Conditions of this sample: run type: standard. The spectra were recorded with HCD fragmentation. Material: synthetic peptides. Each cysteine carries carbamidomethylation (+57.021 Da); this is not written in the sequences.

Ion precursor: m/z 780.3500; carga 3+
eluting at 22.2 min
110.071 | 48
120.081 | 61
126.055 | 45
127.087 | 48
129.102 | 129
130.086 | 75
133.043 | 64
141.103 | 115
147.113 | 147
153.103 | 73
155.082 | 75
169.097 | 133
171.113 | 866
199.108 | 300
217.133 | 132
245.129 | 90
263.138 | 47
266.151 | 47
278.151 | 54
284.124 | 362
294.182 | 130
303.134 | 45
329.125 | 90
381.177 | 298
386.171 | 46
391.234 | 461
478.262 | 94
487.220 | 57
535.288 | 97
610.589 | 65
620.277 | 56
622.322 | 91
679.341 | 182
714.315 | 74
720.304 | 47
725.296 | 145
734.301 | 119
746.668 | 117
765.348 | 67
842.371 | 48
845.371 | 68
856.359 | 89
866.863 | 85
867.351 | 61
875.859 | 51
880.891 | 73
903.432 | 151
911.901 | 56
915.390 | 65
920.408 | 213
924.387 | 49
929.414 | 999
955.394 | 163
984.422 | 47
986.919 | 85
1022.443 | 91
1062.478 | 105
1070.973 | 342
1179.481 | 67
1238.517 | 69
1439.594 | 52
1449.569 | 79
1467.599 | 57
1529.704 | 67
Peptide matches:
1. TPPADPACPEREDSHGSGSPFK (near certain)
PTMs: only the fixed ones
Monoisotopic mass: 2338.0284 Da
Precursor error: -0.1 ppm
Share of listed intensity explained: 76%
Cleavages seen: 16 of 21
Order not fixed by the main ion series: P9-D13, S14-H15
Assigned peaks:
- 110.071: Imm-H
- 120.081: Imm-F
- 129.102: y1-H2O
- 130.086: y1-NH3
- 133.043: Imm-C(cam)
- 141.103: int PA-CO
- 147.113: y1
- 169.097: int PA
- 171.113: a2
- 199.108: b2
- 217.133: int PF-CO
- 245.129: int PF
- 266.151: int PPA
- 278.151: b3-H2O
- 284.124: int PAD
- 294.182: y2
- 329.125: int PAC
- 381.177: int PPAD
- 391.234: y3
- 478.262: y4
- 535.288: y5
- 622.322: y6
- 679.341: y7
- 714.315: y20+++
- 746.668: y21+++
- 765.348: y14++
- 845.371: y15++
- 880.891: y16++
- 903.432: y9
- 920.408: y17-H2O++
- 929.414: y17++
- 986.919: y18++
- 1022.443: y19++
- 1070.973: y20++
- 1529.704: y14